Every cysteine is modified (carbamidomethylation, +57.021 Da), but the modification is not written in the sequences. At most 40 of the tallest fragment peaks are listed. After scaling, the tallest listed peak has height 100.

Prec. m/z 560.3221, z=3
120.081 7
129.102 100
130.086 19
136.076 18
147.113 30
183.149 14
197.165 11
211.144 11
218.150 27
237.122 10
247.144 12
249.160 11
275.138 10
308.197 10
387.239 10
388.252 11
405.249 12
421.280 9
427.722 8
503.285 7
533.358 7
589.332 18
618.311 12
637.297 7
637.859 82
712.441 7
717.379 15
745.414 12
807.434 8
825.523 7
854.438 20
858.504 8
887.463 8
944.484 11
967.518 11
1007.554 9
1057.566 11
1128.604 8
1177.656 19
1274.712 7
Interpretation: none found

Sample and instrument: Digestion protease: trypsin. Instrument: Orbitrap Exploris 480; fragmentation: HCD.